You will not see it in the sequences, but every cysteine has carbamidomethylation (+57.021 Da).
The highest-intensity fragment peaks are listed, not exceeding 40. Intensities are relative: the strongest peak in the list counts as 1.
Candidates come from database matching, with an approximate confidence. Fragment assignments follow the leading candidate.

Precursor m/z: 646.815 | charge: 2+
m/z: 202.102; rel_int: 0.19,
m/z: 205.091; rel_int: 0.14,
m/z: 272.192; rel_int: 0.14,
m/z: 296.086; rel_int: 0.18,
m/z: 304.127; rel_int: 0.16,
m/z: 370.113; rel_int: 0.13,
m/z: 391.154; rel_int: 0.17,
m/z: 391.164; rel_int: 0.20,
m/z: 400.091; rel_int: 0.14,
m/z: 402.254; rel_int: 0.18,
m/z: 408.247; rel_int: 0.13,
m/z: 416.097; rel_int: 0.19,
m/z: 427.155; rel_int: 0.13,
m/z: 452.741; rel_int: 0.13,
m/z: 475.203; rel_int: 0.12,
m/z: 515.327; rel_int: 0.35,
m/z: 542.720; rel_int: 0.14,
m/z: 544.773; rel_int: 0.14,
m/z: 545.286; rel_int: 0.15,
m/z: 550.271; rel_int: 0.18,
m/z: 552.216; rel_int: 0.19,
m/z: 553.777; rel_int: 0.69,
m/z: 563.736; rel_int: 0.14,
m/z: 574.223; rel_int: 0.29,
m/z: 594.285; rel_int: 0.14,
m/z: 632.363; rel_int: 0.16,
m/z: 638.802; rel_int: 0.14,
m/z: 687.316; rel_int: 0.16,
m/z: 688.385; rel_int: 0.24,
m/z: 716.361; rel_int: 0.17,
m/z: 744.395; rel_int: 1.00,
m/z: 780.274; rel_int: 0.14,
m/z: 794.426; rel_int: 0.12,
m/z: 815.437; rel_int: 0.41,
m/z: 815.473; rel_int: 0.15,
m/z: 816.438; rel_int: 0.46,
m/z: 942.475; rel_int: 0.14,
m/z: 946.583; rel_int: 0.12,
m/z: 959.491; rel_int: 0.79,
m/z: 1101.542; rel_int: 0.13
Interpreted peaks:
| m/z | ion |
|---|---|
| 391.164 | b4 |
| 515.327 | y4 |
| 544.773 | y11-H2O²⁺ |
| 553.777 | y11²⁺ |
| 744.395 | y7 |
| 815.437 | y8 |
| 942.475 | y10-NH3 |
| 959.491 | y10 |
Top candidate: DAFGSAGGDINIR (very strong)
Formula: C54H85N17O20
Monoisotopic mass: 1291.6157 Da
Matched intensity: 41%
Bonds covered: 6 of 12
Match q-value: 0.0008
Cleavage: one end was not made by the enzyme
Residues whose order the peaks leave open: D1-A2, G7-D9, I10-R13

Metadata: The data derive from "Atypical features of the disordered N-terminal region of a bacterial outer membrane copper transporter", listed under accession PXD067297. Source species: Caulobacter vibrioides NA1000. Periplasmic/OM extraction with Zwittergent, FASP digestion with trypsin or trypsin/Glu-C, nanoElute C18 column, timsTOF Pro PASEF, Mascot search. Experimental condition: strain: NA1000; medium: PYE. Protease: trypsin. Instrument of acquisition: timsTOF Pro.